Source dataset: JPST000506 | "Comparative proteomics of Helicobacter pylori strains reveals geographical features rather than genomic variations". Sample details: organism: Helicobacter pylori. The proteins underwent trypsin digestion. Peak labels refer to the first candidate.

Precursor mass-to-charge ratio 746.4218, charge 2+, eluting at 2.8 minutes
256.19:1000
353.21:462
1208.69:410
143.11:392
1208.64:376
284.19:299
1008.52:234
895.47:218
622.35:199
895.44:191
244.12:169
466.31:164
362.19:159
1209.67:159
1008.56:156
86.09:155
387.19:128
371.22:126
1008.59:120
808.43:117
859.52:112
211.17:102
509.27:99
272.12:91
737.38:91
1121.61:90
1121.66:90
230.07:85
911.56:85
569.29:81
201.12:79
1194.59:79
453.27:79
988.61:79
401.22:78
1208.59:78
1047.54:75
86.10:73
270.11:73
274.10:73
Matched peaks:
- y3 +NTK, 362.19
- y4 +F, 509.27
- y5 +L, 622.35
- y6 +D, 737.38
- y7 +A, 808.43
- y8 +S, 895.47
- y9 +L, 1008.52
- y10 +I, 1121.61
- y11 +S, 1208.64
- b2 +(cam)-LI, 284.19
- b3 +S, 371.22
- b3-18, 353.21
- b4-18, 466.31
- a1, 143.11
- a2, 256.19
- int IS, 201.12
- int SAD, 274.10
- int LSAD, 387.19
Possible peptides: {"(cam)-LISILSADLFNTK": 0.65, "other": 0.35}
Precursor neutral mass: 1490.829 Da